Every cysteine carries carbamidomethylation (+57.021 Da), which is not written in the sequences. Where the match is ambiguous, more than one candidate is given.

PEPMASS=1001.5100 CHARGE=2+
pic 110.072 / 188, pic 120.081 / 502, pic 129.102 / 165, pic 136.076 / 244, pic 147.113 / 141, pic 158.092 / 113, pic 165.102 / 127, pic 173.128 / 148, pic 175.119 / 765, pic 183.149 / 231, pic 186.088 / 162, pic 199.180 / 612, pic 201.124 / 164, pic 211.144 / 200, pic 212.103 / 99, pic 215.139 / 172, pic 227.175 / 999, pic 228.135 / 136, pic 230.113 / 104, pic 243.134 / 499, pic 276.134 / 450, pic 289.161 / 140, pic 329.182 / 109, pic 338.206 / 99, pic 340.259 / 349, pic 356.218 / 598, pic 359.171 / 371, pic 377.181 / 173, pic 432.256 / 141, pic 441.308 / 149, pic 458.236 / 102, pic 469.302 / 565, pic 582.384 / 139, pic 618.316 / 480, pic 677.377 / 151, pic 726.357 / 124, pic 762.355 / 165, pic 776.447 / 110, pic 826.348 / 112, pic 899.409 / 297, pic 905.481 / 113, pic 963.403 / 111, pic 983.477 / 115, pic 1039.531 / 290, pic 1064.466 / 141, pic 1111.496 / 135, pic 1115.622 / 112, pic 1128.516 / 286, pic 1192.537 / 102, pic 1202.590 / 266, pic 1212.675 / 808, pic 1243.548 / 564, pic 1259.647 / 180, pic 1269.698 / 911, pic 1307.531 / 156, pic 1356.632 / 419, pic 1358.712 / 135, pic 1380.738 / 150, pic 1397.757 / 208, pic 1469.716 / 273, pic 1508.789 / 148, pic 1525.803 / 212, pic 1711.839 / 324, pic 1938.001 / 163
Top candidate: LLLELLDQTHNQM(ox)FDR
Assignment confidence: 0.99
Modified residues: oxidation on M13
Elemental formula: C87H140N24O28S
Precursor error: +3.2 ppm
Explained intensity: 47%
Bonds covered: 10 of 15
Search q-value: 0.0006
Observed mass: 2001.005 Da
Ion assignments:
immonium H: 110.072
immonium F: 120.081
y(1)-NH3: 158.092
y(1): 175.119
a(2): 199.180
b(2): 227.175
internal LLE-H2O: 338.206
b(3): 340.259
internal LLE: 356.218
a(4): 441.308
b(4): 469.302
b(5): 582.384
y(6)-CH4SO: 762.355
y(6): 826.348
y(7)-CH4SO: 899.409
y(7): 963.403
y(8): 1064.466
y(9)-CH4SO: 1128.516
y(9): 1192.537
y(10)-CH4SO: 1243.548
y(10): 1307.531
y(11)-CH4SO: 1356.632
y(12)-CH4SO: 1469.716
y(14)-CH4SO: 1711.839

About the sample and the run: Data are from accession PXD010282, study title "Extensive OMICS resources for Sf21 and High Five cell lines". Species listed for the study: Spodoptera frugiperda and Trichoplusia ni. Conditions of this sample: strain: Sf21; material: cells; extract: tryptic peptides, high pH reversed-phase prefractionated; method: MaxQuant Andromeda peak list, HCD FTMS. The protein sample was treated with trypsin for digestion. These are deconvoluted peaks, so an ion of higher charge, the precursor included, can appear at its 1+ m/z.